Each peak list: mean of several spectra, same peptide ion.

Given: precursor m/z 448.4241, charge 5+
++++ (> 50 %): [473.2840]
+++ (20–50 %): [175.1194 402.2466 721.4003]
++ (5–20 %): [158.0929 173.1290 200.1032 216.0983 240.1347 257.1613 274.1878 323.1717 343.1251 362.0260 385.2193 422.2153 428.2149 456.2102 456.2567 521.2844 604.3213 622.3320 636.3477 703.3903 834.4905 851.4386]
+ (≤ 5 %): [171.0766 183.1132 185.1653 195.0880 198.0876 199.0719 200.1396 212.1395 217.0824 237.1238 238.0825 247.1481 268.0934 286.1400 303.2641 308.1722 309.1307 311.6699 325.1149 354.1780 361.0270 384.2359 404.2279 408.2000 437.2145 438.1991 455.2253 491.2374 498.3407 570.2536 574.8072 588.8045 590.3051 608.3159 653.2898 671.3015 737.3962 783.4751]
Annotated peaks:
175.1194 → y1 +R
274.1878 → y2 +V
402.2466 → y3 +Q
473.2840 → y4 +A
636.3477 → y5 +Y
737.3962 → y6 +T
851.4386 → y7 +N
308.1722 → b3 +LGH
422.2153 → b4 +N
521.2844 → b5 +V
622.3320 → b6 +T
311.6699 → b6^2+
721.4003 → b7 +V
834.4905 → b8 +I
158.0929 → y1-NH3
257.1613 → y2-NH3
384.2359 → y3-H2O
385.2193 → y3-NH3
456.2567 → y4-NH3
604.3213 → b6-H2O
703.3903 → b7-H2O
588.8045 → b12-H3PO4^2+
195.0880 → int GH
198.0876 → int NT-H2O
199.0719 → int ES-H2O
200.1032 → int AQ
216.0983 → int NT
217.0824 → int ES
309.1307 → int GHN
408.2000 → int GHNV
Assignment: LGHNVTVIS[Phospho]ESGINTYAQVR, probability 0.55; else LGHNVTVISES[Phospho]GINTYAQVR, probability 0.45
Too few site-determining ions to place the modification firmly.
From protein: Tryptophan biosynthesis protein TrpCF (trpC, P00909)
Protein positions: 206-225

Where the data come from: The sample analysed here came from Escherichia coli. Note that fragmentation was by HCD.